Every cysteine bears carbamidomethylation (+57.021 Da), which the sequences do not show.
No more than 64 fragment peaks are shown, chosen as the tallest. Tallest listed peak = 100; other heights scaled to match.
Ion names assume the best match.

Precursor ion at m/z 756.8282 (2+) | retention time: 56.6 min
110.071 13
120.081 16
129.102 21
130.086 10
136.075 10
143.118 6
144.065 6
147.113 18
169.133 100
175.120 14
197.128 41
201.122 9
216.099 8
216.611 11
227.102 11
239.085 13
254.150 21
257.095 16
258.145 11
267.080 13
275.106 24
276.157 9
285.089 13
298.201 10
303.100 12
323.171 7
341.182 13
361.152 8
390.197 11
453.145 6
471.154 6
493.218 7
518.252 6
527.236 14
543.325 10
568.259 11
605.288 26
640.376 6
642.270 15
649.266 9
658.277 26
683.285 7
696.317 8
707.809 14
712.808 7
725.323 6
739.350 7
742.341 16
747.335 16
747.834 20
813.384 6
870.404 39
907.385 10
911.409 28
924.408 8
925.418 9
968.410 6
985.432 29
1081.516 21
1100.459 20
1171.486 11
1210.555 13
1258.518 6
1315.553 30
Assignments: 129.102 y1-H2O, 130.086 y1-NH3, 136.075 immonium Y, 147.113 y1, 258.145 y2-H2O, 275.106 a2, 276.157 y2, 285.089 b2-H2O, 303.100 b2, 471.154 b4-H2O, 568.259 y4, 696.317 y5, 911.409 y7, 1081.516 y9, 1210.555 y10
Proposed sequence: [Delta:H(2)C(2)]-EM[Oxidation]EGLSQQYEEK
Posterior probability: 80%
Could also be: -
Observed mass: 1511.642 Da

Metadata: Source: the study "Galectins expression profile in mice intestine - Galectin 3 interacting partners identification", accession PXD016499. The biological material was derived from Mus musculus. Recorded for this sample: strain: C57BL/6; material: jejunum enterocytes. Digested with trypsin. Peptide fragmentation: HCD.